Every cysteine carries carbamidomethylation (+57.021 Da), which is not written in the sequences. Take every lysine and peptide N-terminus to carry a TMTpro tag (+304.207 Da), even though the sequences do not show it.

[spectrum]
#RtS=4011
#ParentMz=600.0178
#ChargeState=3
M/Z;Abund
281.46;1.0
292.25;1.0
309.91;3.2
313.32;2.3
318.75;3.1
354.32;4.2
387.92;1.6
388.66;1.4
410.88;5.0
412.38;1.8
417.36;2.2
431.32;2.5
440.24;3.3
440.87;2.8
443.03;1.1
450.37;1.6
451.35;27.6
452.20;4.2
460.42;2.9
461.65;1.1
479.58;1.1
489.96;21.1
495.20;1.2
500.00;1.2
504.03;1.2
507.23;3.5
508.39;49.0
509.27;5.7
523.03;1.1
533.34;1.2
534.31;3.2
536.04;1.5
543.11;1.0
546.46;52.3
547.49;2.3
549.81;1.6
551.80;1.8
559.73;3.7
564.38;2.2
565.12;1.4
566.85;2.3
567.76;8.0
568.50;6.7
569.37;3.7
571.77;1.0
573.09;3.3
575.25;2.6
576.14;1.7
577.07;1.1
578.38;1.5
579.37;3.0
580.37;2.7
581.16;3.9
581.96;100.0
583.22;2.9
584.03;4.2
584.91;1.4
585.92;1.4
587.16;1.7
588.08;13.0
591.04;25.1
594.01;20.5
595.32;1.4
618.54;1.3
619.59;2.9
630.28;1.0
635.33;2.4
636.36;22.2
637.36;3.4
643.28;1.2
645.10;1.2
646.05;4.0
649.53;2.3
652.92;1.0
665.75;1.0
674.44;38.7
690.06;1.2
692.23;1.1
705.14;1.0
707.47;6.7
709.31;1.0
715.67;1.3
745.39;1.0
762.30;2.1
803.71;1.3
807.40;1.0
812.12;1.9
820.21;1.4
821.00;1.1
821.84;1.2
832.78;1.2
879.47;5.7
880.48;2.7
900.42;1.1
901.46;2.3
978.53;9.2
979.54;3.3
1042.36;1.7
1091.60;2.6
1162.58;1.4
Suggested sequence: MQDTVVLAQGK
Conf.: 99%
Next best: none in contention
Chemical formula: C66[13C]14H138N16[15N]4O23S
Calculated mass: 1797.0316 Da
Matched intensity: 69%
Cleavages seen: 7 of 10
Taxon: Homo sapiens
Precursor neutral mass: 1797.032 Da
Order not shown by the fragments: M1-Q2, D3-V5
Annotated peaks:
m/z 318.75: y3^2
m/z 354.32: y4^2
m/z 410.88: y5^2
m/z 440.24: b5^2
m/z 451.35: y1
m/z 452.20: y1 M+1
m/z 460.42: y6^2
m/z 489.96: b6^2
m/z 508.39: y2
m/z 509.27: y2 M+1
m/z 546.46: b7^2
m/z 564.38: b2
m/z 581.96: b8^2
m/z 594.01: prec-H2O^3
m/z 636.36: y3
m/z 637.36: y3 M+1
m/z 646.05: b9^2
m/z 674.44: b10^2
m/z 707.47: y4
m/z 879.47: b5
m/z 880.48: b5 M+1
m/z 978.53: b6
m/z 979.54: b6 M+1
m/z 1091.60: b7

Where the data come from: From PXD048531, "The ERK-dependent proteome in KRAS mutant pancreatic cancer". Species: Homo sapiens. For digestion, trypsin was used. The mass spectrometer used was Orbitrap Fusion Lumos, with CID as the fragmentation method. MS2 resolution: low (0.5 m/z tolerance).